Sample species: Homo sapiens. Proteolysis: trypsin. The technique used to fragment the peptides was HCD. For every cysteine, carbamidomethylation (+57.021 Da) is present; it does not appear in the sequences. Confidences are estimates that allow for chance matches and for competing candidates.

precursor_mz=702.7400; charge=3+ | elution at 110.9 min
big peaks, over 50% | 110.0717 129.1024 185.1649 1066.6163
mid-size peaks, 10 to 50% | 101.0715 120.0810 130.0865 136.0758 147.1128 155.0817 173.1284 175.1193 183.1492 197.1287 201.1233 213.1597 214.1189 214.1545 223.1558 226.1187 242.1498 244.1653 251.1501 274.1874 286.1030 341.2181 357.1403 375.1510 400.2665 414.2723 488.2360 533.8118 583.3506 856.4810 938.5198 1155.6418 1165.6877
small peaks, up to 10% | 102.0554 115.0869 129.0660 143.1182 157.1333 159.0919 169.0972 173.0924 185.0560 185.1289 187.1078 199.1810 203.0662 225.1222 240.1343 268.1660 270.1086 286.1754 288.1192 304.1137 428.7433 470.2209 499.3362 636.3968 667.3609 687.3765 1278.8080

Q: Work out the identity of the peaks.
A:
y1+ +K	147.1128
y3+ +PR	400.2665
y4+ +V	499.3362
y5+ +H	636.3968
y7+ +GY	856.4810
y7++	428.7433
y9+ +PI	1066.6163
y9++	533.8118
y10+ +V	1165.6877
y10++	583.3506
b2+ +VL	213.1597
b3+ +Q	341.2181
y1-H2O+	129.1024
y1-NH3+	130.0865
y17-H2O++	938.5198
a2+	185.1649
int(TA-H2O)	155.0817
int(AI-CO)	157.1333
int(TA)	173.0924
int(LS-CO)	173.1284
int(SD-H2O)	185.0560
int(AI)	185.1289
int(VP)	197.1287
int(LS)	201.1233
int(SD)	203.0662
int(LQ-CO)	214.1545
int(LQ)	242.1498
int(PIG)	268.1660
int(DTA-H2O)	270.1086
int(SDT-H2O)	286.1030
int(TAI)	286.1754
int(DTA)	288.1192
int(SDT)	304.1137
int(SDTA)	375.1510
int(PIGYHV)	667.3609
immonium Q	101.0715
immonium H	110.0717
immonium Y	136.0758

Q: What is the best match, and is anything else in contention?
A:
#1 VLQLSDTAIVPIGYHVPRK 99%

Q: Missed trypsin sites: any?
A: 1 altogether: after R18.

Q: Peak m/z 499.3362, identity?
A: m/z 499.3362 corresponds to y4+, i.e. the last 4 residues (VPRK), charge 1+.